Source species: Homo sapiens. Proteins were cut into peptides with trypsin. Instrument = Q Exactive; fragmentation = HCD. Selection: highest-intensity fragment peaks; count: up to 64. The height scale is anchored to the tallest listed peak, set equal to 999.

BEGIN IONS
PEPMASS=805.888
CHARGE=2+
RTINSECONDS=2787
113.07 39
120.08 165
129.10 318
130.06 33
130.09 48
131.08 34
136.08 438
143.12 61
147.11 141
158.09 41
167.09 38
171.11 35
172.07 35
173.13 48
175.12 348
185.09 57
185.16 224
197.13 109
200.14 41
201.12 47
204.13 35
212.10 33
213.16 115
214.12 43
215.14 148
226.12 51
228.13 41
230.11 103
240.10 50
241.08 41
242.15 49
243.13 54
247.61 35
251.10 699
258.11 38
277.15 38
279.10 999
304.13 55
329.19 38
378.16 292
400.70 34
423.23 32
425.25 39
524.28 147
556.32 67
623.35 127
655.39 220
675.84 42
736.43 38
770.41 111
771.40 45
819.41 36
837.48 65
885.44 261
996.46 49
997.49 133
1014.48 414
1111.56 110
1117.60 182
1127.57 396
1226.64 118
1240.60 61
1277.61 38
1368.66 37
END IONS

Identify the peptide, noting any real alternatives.
LEQENC(cam)TLVTTFR (fairly high)

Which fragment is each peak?
175.12 → y1
120.08 → immonium F
215.14 → a2
524.28 → y4
623.35 → y5
1111.56 → y9
837.48 → y7
1240.60 → y10
243.13 → b2
158.09 → y1-NH3
736.43 → y6
1368.66 → y11

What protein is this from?
WD repeat and FYVE domain-containing protein 2 (WDFY2, Q96P53), residues 184 to 196.

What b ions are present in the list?
b2.

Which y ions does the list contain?
y1, y4, y5, y6, y7, y9, y10 and y11.

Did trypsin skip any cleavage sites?
There are none.